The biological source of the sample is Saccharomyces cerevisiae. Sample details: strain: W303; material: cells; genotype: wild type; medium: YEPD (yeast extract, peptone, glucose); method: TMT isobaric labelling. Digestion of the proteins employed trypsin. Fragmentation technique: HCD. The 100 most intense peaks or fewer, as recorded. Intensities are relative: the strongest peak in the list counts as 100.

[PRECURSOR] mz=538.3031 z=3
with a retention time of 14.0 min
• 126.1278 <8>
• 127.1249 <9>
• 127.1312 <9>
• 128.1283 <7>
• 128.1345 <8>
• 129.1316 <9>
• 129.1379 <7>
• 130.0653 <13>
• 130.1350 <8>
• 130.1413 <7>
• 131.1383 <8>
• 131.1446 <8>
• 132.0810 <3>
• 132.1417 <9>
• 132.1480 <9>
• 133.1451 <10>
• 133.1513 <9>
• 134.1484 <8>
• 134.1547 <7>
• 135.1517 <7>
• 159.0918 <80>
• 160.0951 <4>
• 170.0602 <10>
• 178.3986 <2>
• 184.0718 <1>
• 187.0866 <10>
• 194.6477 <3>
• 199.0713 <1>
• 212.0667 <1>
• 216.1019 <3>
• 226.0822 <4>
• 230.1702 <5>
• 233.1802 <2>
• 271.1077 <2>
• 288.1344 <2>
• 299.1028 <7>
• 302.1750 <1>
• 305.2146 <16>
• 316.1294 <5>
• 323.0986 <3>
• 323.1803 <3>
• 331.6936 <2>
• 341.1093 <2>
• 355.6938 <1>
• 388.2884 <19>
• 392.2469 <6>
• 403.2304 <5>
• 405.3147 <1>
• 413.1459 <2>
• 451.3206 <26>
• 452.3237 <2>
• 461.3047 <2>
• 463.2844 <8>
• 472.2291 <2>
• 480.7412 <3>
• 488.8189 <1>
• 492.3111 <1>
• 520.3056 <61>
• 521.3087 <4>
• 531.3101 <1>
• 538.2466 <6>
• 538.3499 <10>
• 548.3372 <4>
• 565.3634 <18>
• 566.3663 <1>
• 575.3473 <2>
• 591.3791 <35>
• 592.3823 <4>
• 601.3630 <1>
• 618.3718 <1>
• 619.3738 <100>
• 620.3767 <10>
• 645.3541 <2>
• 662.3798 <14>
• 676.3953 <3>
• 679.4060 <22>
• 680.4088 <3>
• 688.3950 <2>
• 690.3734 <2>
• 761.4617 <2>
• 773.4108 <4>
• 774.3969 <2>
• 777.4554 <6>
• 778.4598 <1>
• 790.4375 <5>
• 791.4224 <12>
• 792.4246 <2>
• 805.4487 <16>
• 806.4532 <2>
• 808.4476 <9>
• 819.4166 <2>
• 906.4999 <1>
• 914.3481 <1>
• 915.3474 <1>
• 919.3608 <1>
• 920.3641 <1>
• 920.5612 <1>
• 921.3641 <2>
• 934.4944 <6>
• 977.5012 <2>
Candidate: (+304.21)-SAGVWENNK(+304.21)
Chance of being right: 99%
Competing matches: nothing close
Theoretical neutral mass: 1611.8866 Da; Mass error: +0.5 ppm; Matched intensity: 80%; Cleavages seen: 8 of 8; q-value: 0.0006; Source protein: Superoxide dismutase 1 copper chaperone (CCS1, P40202); Observed mass: 1611.887 Da; Order taken from the database: none
Identified fragments: {"126.1278": "reporter", "127.1249": "reporter", "127.1312": "reporter", "128.1283": "reporter", "128.1345": "reporter", "129.1316": "reporter", "129.1379": "reporter", "130.1350": "reporter", "130.1413": "reporter", "131.1383": "reporter", "131.1446": "reporter", "132.1417": "reporter", "132.1480": "reporter", "133.1451": "reporter", "133.1513": "reporter", "134.1484": "reporter", "134.1547": "reporter", "135.1517": "reporter", "159.0918": "imm. W", "160.0951": "imm. W iso1", "288.1344": "WE-CO internal", "305.2146": "whole tag", "316.1294": "WE internal", "331.6936": "y3-NH3++", "392.2469": "b1+", "451.3206": "y1+", "452.3237": "y1+ iso1", "463.2844": "b2+", "492.3111": "a3+", "520.3056": "b3+", "521.3087": "b3+ iso1", "548.3372": "y2-NH3+", "565.3634": "y2+", "566.3663": "y2+ iso1", "591.3791": "a4+", "592.3823": "a4+ iso1", "601.3630": "b4-H2O+", "619.3738": "b4+", "620.3767": "b4+ iso1", "662.3798": "y3-NH3+", "679.4060": "y3+", "680.4088": "y3+ iso1", "777.4554": "a5+", "778.4598": "a5+ iso1", "790.4375": "y4-H2O+", "791.4224": "y4-NH3+", "792.4246": "y4-NH3+ iso1", "805.4487": "b5+", "806.4532": "b5+ iso1", "808.4476": "y4+", "906.4999": "a6+", "934.4944": "b6+", "977.5012": "y5-NH3+"}